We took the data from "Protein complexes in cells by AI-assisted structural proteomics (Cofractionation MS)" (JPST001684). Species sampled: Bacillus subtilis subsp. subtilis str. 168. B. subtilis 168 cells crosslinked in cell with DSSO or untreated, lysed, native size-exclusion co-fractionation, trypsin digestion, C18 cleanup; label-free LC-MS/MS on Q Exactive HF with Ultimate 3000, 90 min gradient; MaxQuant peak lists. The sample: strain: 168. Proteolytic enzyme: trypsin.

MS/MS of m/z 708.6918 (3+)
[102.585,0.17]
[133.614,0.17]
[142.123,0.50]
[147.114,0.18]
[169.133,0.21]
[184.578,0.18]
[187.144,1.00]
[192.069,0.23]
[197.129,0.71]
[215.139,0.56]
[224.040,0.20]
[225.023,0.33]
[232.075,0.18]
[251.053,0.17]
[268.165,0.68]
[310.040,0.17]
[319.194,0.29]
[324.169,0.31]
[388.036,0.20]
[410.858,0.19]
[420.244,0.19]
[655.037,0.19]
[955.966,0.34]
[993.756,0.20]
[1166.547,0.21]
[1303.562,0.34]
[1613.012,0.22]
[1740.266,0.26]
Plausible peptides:
1. ITALSVHVHDEEEPFTTAK, 90%
Modifications: none
Elemental formula: C94H146N24O32
Calculated mass: 2123.0535 Da
Mass error: +0.0 ppm
Share of listed intensity explained: 49%
Backbone bonds with an ion: 5 of 18
Source protein: Uncharacterized protein YvlB (yvlB, O34628)
Residues: 40-58
Organism: Bacillus subtilis
Observed mass: 2123.054 Da
Residues whose order the peaks leave open: I1-T2, A3-V8, H9-F15, T17-A18
Peak identities: 147.114 y1, 319.194 y3, 420.244 y4, 1303.562 y11, 215.139 b2, 324.169 y6-NH3^2, 197.129 b2-H2O, 268.165 b3-H2O, 187.144 a2